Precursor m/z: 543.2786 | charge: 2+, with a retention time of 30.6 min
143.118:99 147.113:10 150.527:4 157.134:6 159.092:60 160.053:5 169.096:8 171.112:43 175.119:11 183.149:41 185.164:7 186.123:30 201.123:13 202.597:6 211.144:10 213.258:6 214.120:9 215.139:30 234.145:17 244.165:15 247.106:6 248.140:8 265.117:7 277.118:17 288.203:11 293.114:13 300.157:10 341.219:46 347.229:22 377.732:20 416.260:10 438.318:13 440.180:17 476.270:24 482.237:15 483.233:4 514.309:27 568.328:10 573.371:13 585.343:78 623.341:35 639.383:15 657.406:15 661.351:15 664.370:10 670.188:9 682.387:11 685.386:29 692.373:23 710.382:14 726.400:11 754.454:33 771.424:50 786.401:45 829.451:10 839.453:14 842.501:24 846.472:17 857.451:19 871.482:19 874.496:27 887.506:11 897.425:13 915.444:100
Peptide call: AVEYFELSK - 0.99
Mass error: -1.3 ppm
Explained intensity: 31%
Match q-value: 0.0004
Neutral mass: 1084.543 Da
Peak assignments: a2 (143.118), y1 (147.113), b2 (171.112), y2 (234.145), b3 (300.157), y3 (347.229), int. EYF (440.180), y4 (476.270), y5 (623.341), y6 (786.401), y7 (915.444)
Apparently also in the isolation window: EDVRPIFWANRPK, 3+, precursor 543.30. Ions: y2 (244.165), y4 (514.309), y5 (585.343), b6 (710.382), y6 (771.424), b7 (857.451)

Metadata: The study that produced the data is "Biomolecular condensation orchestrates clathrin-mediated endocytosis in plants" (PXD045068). Material from Arabidopsis thaliana was analysed. Sample details: strain: PSB-D; material: cell suspension culture. Digestion: trypsin. Data were collected on Q Exactive.